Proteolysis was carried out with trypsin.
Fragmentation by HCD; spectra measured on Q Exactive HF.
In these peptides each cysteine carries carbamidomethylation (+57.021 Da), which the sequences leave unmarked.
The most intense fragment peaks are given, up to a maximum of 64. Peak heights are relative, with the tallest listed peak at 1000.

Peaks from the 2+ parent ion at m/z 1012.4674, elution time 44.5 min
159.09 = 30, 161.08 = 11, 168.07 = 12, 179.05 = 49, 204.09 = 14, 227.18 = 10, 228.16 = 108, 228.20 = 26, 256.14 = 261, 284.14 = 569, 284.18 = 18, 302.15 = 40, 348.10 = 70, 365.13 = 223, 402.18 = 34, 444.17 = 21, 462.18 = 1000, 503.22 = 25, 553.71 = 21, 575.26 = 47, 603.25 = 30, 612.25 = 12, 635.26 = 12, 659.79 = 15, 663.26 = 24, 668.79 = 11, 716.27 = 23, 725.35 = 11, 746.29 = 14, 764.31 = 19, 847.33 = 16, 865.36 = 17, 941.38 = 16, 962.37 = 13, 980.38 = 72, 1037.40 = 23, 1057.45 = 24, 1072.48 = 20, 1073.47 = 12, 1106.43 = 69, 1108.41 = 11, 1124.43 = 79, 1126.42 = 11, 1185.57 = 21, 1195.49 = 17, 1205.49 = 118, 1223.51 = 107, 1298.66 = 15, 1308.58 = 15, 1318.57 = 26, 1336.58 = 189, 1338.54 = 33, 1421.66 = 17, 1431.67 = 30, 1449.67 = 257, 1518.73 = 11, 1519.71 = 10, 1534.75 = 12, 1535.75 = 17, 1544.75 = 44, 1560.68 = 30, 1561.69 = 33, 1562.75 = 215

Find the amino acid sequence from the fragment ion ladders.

The precursor is at m/z 1012.4674, its charge is 2+, and its neutral mass is 2022.920 Da.

y ions, from the C-terminus, starting at water plus a proton (19.018):
y1 179.05: +160.03 = C(+57.02)
y2 365.13: +186.08 = W
y3 462.18: +97.05 = P
y4 575.26: +113.08 = L/I
Intact peptide (MH+) less the final y ion: 1448.67 = an open gap

b ladder from the N-terminus, baseline proton = 1.007:
b 402.18: +401.17 = an open gap
b 503.22: +101.04 = T
b 663.26: +160.04 = C(+57.02)
b 764.31: +101.05 = T
b 865.36: +101.05 = T
b 980.38: +115.02 = D
b 1037.40: +57.02 = G
b 1124.43: +87.03 = S
b 1223.51: +99.08 = V
b 1336.58: +113.07 = L/I
b 1449.67: +113.09 = L/I
b 1562.75: +113.08 = L/I
From: last b ion; to: whole peptide (MH+ - H2O); difference: 443.17 = an open gap

Partial sequence: [401.17 Da]TCTTDGSVLLLPWC. Each L may be isoleucine.

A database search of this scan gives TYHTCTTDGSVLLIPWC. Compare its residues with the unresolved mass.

401.17 = TYH (calculated 401.170)
Total: 2022.918 Da calculated, 2022.920 Da from the precursor.

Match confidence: secure, 99%
Peak labels: y1 = 179.05, y2 = 365.13, y3 = 462.18, y4 = 575.26, b3 = 402.18, b4 = 503.22, b5 = 663.26, b6 = 764.31, b7 = 865.36, b8 = 980.38, b9 = 1037.40, b10 = 1124.43, b11 = 1223.51, b11^2+ = 612.25, b12 = 1336.58, b12^2+ = 668.79, b13 = 1449.67, b13^2+ = 725.35, b14 = 1562.75, y3-H2O = 444.17, b6-H2O = 746.29, b7-H2O = 847.33, b8-H2O = 962.37, b10-H2O = 1106.43, b10-H2O^2+ = 553.71, b11-H2O = 1205.49, b11-H2O^2+ = 603.25, b12-H2O = 1318.57, b12-H2O^2+ = 659.79, b13-H2O = 1431.67, b14-H2O = 1544.75, a5 = 635.26, a12 = 1308.58, int LL = 227.18, int PW-CO = 256.14, int PW = 284.14, imm. W = 159.09